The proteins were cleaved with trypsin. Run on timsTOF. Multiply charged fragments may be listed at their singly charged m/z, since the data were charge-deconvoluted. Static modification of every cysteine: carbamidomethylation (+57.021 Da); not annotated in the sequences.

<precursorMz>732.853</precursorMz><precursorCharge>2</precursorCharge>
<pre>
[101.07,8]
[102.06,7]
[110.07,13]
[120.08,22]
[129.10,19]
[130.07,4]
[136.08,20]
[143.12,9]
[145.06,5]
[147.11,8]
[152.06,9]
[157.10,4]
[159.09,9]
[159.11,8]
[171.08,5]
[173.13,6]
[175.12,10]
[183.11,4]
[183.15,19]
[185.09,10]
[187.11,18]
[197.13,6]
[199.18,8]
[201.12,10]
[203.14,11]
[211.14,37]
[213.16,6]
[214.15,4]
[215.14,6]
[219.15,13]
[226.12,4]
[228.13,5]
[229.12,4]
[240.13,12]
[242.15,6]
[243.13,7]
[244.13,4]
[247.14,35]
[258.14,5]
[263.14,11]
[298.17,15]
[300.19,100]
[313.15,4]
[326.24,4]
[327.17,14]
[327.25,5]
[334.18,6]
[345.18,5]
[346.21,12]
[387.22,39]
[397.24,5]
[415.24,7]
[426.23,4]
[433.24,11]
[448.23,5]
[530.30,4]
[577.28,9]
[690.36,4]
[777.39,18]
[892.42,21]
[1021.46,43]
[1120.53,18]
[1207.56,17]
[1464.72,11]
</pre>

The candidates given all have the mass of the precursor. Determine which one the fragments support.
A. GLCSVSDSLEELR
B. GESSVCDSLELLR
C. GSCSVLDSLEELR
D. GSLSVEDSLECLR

D = GSLSVEDSLECLR.

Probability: 0.99
Ions assigned: 102.06 = imm E, 145.06 = b2, 175.12 = y1, 240.13 = b3-H2O, 258.14 = b3, 300.19 = internal LSV, 327.17 = b4-H2O, 345.18 = b4, 387.22 = internal SLSV, 426.23 = b5-H2O, 448.23 = y3, 577.28 = y4, 690.36 = y5, 777.39 = y6, 892.42 = y7, 1021.46 = y8, 1120.53 = y9, 1207.56 = y10